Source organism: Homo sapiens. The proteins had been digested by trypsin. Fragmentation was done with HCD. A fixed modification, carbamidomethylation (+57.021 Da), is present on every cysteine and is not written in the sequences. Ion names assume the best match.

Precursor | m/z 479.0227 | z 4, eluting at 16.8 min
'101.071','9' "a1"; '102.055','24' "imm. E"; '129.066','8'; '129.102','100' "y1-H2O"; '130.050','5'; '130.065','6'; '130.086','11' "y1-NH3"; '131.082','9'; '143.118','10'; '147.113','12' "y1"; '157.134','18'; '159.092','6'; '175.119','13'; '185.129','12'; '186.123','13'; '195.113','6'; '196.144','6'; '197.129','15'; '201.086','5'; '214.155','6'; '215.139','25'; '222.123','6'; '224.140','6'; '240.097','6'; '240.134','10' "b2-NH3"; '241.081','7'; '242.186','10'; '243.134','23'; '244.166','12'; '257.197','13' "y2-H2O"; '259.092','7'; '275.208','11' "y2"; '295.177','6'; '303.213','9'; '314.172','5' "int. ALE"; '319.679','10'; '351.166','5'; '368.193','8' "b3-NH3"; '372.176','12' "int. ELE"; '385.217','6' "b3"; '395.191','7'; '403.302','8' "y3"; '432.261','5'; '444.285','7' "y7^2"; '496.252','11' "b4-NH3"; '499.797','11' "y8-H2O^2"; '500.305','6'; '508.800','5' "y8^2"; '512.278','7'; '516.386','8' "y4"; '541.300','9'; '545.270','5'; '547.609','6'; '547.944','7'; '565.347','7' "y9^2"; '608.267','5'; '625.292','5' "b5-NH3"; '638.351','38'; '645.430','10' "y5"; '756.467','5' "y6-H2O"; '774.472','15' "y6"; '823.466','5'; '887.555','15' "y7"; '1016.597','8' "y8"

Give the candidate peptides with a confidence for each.
QKQQEAALELEELKKK, probability 99%

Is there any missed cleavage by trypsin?
Yes, 3: after K2, K14 and K15.